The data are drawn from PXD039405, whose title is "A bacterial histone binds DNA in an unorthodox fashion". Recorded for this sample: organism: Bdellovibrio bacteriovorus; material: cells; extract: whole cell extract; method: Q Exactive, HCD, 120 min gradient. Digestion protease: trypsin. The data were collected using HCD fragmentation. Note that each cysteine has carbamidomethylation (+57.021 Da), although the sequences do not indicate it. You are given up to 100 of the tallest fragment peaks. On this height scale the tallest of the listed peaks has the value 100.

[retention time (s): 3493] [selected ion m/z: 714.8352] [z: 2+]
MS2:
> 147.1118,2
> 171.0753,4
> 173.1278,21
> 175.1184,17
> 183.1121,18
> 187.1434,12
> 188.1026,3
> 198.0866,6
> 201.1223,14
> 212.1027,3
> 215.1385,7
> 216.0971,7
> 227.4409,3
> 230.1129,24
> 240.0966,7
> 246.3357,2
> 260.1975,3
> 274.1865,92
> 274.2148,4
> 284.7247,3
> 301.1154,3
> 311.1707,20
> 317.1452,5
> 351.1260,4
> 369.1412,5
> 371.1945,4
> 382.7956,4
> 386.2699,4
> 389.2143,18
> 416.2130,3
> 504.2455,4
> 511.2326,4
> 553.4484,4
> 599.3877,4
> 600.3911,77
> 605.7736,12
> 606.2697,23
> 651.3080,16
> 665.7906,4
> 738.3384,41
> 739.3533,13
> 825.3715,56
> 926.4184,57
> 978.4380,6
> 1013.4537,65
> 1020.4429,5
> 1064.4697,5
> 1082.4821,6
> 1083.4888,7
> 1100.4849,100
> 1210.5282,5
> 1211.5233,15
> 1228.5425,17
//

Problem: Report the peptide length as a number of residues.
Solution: 13 residues long.

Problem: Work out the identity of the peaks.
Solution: 175.12: y1 +R, 274.19: y2 +V, 389.21: y3 +D, 504.25: y4 +D, 651.31: y5 +F, 738.34: y6 +S, 825.37: y7 +S, 926.42: y8 +T, 1013.45: y9 +S, 1100.48: y10 +S, 1228.54: y11 +Q, 201.12: b2 +VT, 416.21: b4 +QS, 1082.48: y10-18, 1210.53: y11-18, 1211.52: y11-17, 605.77: y11-18^2, 183.11: b2-18, 311.17: b3-18, 173.13: a2, 188.10: internal QS-28, 198.09: internal QS-18, 212.10: internal TQ-18, 216.10: internal QS, 230.11: internal TQ, 317.15: internal TQS, 1083.49: y10-18 M+1

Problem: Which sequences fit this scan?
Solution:
  VTQSSTSSFDDVR	very strong, 99%

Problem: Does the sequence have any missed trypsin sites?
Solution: There are none.

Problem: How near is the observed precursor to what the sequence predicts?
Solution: Expected m/z 714.8337; deviation +2.1 ppm.